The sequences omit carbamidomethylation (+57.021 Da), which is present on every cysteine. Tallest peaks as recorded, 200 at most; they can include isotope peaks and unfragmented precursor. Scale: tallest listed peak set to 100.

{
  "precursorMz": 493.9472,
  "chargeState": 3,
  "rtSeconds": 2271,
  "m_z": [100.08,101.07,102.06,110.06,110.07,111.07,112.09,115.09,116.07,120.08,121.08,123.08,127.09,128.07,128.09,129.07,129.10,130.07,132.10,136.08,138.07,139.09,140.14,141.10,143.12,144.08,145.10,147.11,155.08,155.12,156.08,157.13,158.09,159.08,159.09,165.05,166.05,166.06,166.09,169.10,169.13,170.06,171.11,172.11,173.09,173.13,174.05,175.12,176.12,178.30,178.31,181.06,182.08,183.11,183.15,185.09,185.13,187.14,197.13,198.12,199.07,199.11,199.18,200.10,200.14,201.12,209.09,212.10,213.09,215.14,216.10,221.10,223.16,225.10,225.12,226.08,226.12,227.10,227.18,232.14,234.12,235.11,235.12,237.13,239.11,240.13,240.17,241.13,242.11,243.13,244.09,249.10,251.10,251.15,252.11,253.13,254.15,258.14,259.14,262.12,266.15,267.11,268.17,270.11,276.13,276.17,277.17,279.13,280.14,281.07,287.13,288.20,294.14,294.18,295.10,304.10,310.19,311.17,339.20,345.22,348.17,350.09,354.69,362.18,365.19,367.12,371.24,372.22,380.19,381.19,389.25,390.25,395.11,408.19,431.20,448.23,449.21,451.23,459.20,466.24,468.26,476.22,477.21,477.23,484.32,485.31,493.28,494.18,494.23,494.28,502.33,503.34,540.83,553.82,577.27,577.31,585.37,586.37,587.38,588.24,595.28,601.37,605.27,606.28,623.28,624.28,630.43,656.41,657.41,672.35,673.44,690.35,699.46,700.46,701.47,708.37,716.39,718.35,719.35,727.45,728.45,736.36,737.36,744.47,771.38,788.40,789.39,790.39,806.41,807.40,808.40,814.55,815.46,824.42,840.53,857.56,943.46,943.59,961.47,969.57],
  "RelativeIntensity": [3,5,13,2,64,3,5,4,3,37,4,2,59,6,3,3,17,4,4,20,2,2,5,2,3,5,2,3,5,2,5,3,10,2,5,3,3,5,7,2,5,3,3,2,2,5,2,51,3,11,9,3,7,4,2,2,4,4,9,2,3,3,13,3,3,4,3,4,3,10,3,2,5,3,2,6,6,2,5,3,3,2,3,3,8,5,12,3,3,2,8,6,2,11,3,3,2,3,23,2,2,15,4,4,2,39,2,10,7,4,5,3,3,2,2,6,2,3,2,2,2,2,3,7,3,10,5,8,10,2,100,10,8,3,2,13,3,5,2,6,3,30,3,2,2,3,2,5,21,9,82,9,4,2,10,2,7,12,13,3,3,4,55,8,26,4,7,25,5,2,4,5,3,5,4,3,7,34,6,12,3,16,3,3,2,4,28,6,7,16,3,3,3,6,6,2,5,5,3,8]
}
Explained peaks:
ion	m/z
a(1)	102.06
H immonium	110.07
H immonium M+1	111.07
R-NH3 immonium	112.09
int LA-CO	157.13
y(1)-NH3	158.09
y(1)	175.12
y(1) M+1	176.12
int LA	185.13
int IT-CO	187.14
int IT-H2O	197.13
int II-CO	199.18
int IT	215.14
a(2)	216.10
int IH-CO	223.16
int EL-H2O	225.12
b(2)-H2O	226.08
int II	227.18
int HE-CO	239.11
int EL	243.13
b(2)	244.09
int HE-H2O	249.10
int IH	251.15
y(2)-NH3	259.14
int HE	267.11
y(2)	276.17
y(2) M+1	277.17
int IHE-H2O	362.18
int NIH	365.19
y(3)-H2O	371.24
y(3)-NH3	372.22
int IHE	380.19
y(3)	389.25
y(3) M+1	390.25
int HELA	451.23
b(4)-H2O	476.22
b(4)-NH3	477.21
b(4)-H2O M+1	477.23
y(4)-H2O	484.32
y(4)-NH3	485.31
int IHEL	493.28
int NIHE	494.23
y(4)	502.33
y(4) M+1	503.34
y(9)-NH3²⁺	553.82
a(5)	595.28
b(5)-H2O	605.27
b(5)-H2O M+1	606.28
b(5)	623.28
b(5) M+1	624.28
y(5)-NH3	656.41
y(5)-NH3 M+1	657.41
y(5)	673.44
a(6)	708.37
b(6)-H2O	718.35
b(6)-H2O M+1	719.35
y(6)-NH3	727.45
y(6)-NH3 M+1	728.45
b(6)	736.36
b(6) M+1	737.36
y(6)	744.47
b(7)-H2O	789.39
b(7)-H2O M+1	790.39
b(7)	807.40
b(7) M+1	808.40
y(7)-NH3	840.53
y(7)	857.56
b(8)-NH3	961.47
y(8)-NH3	969.57
Best hit: ENIHELAK(+43.01)IITR - 90%
Elemental formula: C64H110N20O20
Theoretical neutral mass: 1478.8205 Da
Intensity explained: 58%
Bonds covered: 8 of 11
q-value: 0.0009
Protein match: Probable methylmalonate-semialdehyde/malonate-semialdehyde dehydrogenase [acylating], mitochondrial (O3P69_011646, A0AAW0T7E9)
Residues: 149-160
Species: Scylla paramamosain

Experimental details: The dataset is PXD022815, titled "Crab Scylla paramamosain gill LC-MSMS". organism=Scylla paramamosain. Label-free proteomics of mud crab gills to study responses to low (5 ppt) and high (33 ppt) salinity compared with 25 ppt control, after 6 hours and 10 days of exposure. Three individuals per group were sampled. Digested with trypsin. The spectra come from Orbitrap Fusion Lumos, and fragmentation was by HCD.